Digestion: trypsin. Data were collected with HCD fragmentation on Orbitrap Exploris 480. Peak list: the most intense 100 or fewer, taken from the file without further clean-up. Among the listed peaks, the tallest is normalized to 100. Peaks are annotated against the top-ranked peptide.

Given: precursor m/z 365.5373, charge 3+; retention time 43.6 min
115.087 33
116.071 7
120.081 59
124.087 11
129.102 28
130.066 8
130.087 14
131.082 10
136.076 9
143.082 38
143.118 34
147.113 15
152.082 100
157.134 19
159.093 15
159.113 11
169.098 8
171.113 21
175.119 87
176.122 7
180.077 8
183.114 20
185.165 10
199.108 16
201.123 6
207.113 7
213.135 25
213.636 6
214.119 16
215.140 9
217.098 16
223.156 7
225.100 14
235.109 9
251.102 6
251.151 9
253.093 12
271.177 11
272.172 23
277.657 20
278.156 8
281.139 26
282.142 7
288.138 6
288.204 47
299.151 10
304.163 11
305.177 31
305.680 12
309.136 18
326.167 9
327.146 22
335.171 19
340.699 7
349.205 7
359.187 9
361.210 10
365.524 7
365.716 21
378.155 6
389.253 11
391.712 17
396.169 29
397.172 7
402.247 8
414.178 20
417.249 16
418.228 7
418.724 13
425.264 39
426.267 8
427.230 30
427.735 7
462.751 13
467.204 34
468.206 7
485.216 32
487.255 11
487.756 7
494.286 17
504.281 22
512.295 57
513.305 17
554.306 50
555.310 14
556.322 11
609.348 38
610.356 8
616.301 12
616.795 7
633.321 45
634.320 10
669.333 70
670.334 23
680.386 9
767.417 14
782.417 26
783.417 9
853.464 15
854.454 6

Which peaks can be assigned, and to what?
m/z 175.119: y1 +R
m/z 304.163: y2 +E
m/z 417.249: y3 +L
m/z 554.306: y4 +H
m/z 277.657: y4++
m/z 669.333: y5 +D
m/z 335.171: y5++
m/z 782.417: y6 +I
m/z 391.712: y6++
m/z 853.464: y7 +A
m/z 427.230: y7++
m/z 462.751: y8++ +A
m/z 171.113: b2 +VA
m/z 326.167: y5-H2O++
m/z 418.228: y7-H2O++
m/z 418.724: y7-NH3++
m/z 143.118: a2
m/z 214.119: AAA internal
m/z 176.122: y1 13C
m/z 278.156: y4++ 13C
m/z 427.735: y7++ 13C
m/z 555.310: y4 13C
m/z 670.334: y5 13C
m/z 783.417: y6 13C

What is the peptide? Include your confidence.
VAAAIDHLER
Confidence: 0.99

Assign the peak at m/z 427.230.
That's y7++ at m/z 427.230, in other words the last 7 residues (AIDHLER), charge 2+.

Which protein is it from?
Lipid storage droplets surface-binding protein 2 (100270785, A0A8R2G7F3), residues 81 to 90; it is shared, with other genes numbering 1.

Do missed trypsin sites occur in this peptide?
Zero.